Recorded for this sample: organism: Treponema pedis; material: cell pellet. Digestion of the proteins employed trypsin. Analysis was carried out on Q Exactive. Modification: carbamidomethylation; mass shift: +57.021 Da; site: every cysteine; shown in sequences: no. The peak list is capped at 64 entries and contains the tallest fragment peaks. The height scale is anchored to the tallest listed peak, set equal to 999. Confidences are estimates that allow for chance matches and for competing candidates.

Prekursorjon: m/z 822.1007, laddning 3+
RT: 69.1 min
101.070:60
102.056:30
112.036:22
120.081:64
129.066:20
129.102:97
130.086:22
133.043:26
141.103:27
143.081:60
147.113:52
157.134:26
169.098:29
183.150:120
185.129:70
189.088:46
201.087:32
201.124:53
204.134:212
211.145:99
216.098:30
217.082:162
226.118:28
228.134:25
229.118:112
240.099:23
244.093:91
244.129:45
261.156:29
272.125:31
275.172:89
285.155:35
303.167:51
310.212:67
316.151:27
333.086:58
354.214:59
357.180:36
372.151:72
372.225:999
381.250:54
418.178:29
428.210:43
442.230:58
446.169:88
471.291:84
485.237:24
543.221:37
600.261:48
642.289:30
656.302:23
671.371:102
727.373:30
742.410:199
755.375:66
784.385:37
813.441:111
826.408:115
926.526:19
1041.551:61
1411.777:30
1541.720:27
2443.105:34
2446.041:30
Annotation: y1 at 147.113, y2 at 204.134, y3 at 275.172, y4 at 372.225, y5 at 471.291, y7 at 671.371, y8 at 742.410, y9 at 813.441, y10 at 926.526, y11 at 1041.551, b2 at 229.118, b4 at 446.169, b5 at 543.221, b6 at 656.302, b7 at 755.375, b8 at 826.408, y1-H2O at 129.102, y1-NH3 at 130.086, y4-H2O at 354.214, a2 at 201.124, a4 at 418.178, int AG at 129.066, int PA-CO at 141.103, int AA at 143.081, int AI-CO at 157.134, int PA at 169.098, int PI-CO at 183.150, int AI at 185.129, int AE at 201.087, int PI at 211.145, int NE-CO at 216.098, int PAG at 226.118, int IN at 228.134, int NE at 244.093, int AAE at 272.125, int PIV at 310.212, int DGC at 333.086, int NEQ at 372.151, int PIVA at 381.250, int AINE at 428.210, int INEQ at 485.237, Imm-Q at 101.070, Imm-E at 102.056, Imm-C(cam) at 133.043
Likeliest peptide: IDGCPIVAINEQLDLAAAEVPAGK [confident]
Chemical formula: C107H178N28O36S | Theoretical neutral mass: 2463.2679 Da | Precursor error: +5.0 ppm | Intensity explained: 81% | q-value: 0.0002 | Source protein: Trypsin domain-containing protein (TPE_2799, S6A5D3) | Location: 109-132 | Precursor neutral mass: 2463.280 Da